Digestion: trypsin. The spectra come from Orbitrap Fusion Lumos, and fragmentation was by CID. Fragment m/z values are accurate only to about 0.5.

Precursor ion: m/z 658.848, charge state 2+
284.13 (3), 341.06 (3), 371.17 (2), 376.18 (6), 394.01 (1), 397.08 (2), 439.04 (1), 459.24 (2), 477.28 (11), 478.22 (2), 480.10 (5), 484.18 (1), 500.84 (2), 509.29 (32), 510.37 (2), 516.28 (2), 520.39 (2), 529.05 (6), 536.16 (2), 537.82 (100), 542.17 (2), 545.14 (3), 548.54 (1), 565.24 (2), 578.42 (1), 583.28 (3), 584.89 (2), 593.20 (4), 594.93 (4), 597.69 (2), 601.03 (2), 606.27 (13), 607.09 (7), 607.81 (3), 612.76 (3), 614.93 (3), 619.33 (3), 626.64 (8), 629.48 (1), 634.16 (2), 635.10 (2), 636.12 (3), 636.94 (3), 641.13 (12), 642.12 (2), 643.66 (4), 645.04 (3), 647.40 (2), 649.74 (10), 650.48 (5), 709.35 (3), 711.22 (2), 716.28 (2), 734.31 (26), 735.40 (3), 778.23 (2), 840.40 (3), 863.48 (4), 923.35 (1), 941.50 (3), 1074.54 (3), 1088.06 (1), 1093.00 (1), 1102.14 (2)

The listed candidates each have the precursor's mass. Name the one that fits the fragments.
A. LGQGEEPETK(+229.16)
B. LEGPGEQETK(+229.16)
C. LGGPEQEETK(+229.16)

Answer: B
Looking at matched b and y ions, we get 7 for A, 13 for B and 9 for C.

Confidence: high
Peaks accounted for: 376.18 y1, 397.08 b4, 477.28 y2, 478.22 y2 13C, 509.29 y7(2+), 537.82 y8(2+), 565.24 b6-H2O, 583.28 b6, 606.27 y3, 649.74 prec-H2O(2+), 711.22 b7, 734.31 y4, 735.40 y4 13C, 840.40 b8, 863.48 y5, 941.50 b9, 1074.54 y8